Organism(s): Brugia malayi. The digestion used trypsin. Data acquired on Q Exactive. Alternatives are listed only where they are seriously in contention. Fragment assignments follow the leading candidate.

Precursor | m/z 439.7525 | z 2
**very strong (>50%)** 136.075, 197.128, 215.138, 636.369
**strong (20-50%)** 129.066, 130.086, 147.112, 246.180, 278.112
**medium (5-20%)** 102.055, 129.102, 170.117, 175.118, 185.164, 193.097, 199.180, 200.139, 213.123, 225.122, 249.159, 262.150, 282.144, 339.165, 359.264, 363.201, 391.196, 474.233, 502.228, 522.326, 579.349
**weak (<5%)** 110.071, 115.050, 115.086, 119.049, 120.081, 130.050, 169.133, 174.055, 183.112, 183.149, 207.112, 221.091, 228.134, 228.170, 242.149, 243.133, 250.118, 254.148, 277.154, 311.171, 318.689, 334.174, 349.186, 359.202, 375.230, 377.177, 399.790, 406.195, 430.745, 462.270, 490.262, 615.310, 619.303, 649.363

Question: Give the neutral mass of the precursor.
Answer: Applying (m/z − 1.00728) × 2 yields 877.490 Da.

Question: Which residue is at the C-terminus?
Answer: Lysine, i.e. K.

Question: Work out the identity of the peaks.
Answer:
| m/z | ion |
|---|---|
| 147.112 | y1 +K |
| 246.180 | y2 +V |
| 359.264 | y3 +I |
| 522.326 | y4 +Y |
| 579.349 | y5 +G |
| 636.369 | y6 +G |
| 318.689 | y6++ |
| 375.230 | y7++ +I |
| 243.133 | b2 +EI |
| 129.102 | y1-H2O |
| 130.086 | y1-NH3 |
| 228.170 | y2-H2O |
| 225.122 | b2-H2O |
| 282.144 | b3-H2O |
| 339.165 | b4-H2O |
| 502.228 | b5-H2O |
| 615.310 | b6-H2O |
| 102.055 | a1 |
| 215.138 | a2 |
| 430.745 | parent-H2O++ |
| 115.050 | int GG |
| 193.097 | int GY-CO |
| 221.091 | int GY |
| 228.134 | int IGG |
| 249.159 | int YI-CO |
| 277.154 | int YI |
| 278.112 | int GGY |
| 334.174 | int GYI |
| 391.196 | int IGGY |
| 136.075 | imm. Y |

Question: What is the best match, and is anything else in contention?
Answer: EIGGYIVK, confident, 99%

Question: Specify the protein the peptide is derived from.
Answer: Major allergen (Q9BJC9), residues 144 to 151; it is shared, with other genes numbering 1.

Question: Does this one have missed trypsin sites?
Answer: The peptide contains none.

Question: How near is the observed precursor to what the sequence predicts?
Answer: Error -0.5 ppm vs. calculated m/z 439.7527.